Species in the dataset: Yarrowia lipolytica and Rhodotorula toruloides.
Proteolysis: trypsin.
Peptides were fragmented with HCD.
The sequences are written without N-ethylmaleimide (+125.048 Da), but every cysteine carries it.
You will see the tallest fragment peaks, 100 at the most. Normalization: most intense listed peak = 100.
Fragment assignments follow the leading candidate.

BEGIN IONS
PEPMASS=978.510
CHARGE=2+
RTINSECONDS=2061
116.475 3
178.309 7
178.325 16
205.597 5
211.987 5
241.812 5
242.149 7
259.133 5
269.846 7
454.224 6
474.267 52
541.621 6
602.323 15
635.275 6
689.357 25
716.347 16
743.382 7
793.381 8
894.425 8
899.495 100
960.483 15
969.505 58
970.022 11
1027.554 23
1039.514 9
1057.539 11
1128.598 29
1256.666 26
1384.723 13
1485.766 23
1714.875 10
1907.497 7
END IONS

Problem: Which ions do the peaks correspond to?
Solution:
- y4, 474.267
- y5, 602.323
- y6, 689.357
- y8, 899.495
- y9, 1027.554
- y10, 1128.598
- y11, 1256.666
- y12, 1384.723
- y13, 1485.766
- y13++, 743.382
- y15, 1714.875
- b2, 242.149
- b9, 1057.539
- b4-NH3, 454.224
- b9-H2O, 1039.514
- p-H2O++, 969.505

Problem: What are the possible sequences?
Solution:
- QLTQTQQTQPLSQPTTR (99%)

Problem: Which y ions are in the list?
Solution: y4, y5, y6, y8, y9, y10, y11, y12, y13 and y15.

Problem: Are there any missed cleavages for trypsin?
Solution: There are none.